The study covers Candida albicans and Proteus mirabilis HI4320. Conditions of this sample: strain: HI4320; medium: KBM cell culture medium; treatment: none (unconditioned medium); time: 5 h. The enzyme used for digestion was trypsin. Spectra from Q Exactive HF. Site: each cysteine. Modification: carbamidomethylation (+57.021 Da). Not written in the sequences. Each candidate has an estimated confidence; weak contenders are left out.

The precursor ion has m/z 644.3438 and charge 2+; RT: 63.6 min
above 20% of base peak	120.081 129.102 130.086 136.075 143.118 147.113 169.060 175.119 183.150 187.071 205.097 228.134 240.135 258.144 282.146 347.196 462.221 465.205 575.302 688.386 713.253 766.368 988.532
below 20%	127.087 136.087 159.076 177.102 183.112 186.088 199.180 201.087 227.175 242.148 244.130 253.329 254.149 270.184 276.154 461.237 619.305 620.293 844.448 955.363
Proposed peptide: EGLGSGVIIDAEK
Estimated confidence: 99%
Modifications: none
Theoretical neutral mass: 1286.6718 Da
Error: +1.0 ppm
Matched intensity: 48%
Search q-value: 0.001
Observed mass: 1286.673 Da
Peptide ends: one end was not made by the enzyme
Order taken from the database: E1-G2, G4-V7
Marked peaks: 129.102 -> y1-H2O | 130.086 -> y1-NH3 | 147.113 -> y1 | 159.076 -> a2 | 169.060 -> b2-H2O | 187.071 -> b2 | 228.134 -> internal GLG | 244.130 -> internal SGV | 258.144 -> y2-H2O | 276.154 -> y2 | 282.146 -> b3-H2O | 347.196 -> y3 | 462.221 -> y4 | 575.302 -> y5 | 688.386 -> y6 | 988.532 -> y10